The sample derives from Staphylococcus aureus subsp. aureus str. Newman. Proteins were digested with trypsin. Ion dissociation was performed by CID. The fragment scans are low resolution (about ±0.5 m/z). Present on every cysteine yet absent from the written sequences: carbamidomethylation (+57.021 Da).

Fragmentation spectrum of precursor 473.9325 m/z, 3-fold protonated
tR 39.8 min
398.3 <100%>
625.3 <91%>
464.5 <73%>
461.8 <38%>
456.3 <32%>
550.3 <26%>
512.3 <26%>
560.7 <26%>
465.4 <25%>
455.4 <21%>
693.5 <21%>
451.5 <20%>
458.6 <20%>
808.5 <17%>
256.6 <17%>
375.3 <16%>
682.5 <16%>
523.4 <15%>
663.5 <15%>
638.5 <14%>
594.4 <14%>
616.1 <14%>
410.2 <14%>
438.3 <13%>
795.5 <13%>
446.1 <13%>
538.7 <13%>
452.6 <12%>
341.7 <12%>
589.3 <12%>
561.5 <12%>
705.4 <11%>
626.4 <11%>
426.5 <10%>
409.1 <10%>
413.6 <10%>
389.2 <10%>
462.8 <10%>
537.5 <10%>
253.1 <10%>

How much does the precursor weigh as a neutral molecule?
1418.776 Da, calculated as (m/z − 1.00728) × 3.

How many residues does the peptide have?
Number of residues: 12.

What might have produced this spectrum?
RQPQDIGIHSIR (almost certain, 99%)

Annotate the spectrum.
341.7 [y6²⁺] | 375.3 [y3] | 398.3 [y7²⁺ or b7²⁺] | 512.3 [y4] | 523.4 [b9²⁺] | 625.3 [y5 or b5] | 682.5 [y6] | 795.5 [y7 or b7]

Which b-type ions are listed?
b9.

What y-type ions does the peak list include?
y3, y4 and y6.